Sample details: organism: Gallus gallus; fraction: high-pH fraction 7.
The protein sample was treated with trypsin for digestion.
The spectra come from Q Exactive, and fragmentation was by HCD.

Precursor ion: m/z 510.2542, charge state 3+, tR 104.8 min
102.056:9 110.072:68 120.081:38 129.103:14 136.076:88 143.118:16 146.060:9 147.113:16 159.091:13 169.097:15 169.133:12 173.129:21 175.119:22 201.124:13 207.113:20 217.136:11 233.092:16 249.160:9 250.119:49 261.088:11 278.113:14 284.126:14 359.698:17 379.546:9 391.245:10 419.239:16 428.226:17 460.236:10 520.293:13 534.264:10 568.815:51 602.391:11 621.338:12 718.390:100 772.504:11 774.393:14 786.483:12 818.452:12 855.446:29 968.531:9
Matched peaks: 102.056 = E immonium; 110.072 = H immonium; 120.081 = F immonium; 136.076 = Y immonium; 169.097 = internal-PA; 175.119 = y1; 250.119 = a2; 261.088 = b2-NH3; 278.113 = b2; 284.126 = internal-DPA; 359.698 = y6(2+); 379.546 = y10(3+); 419.239 = internal-PALH; 428.226 = y7(2+); 520.293 = y9(2+); 568.815 = y10(2+); 621.338 = y5; 718.390 = y6; 855.446 = y7; 968.531 = y8
Shortlist:
1. NYDPALHPFEVAR: 99%
Formula: C70H101N19O20
Mass error: -4.1 ppm
Intensity explained: 70%
Bonds covered: 8 of 12
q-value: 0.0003
Species: Gallus gallus
Observed mass: 1527.741 Da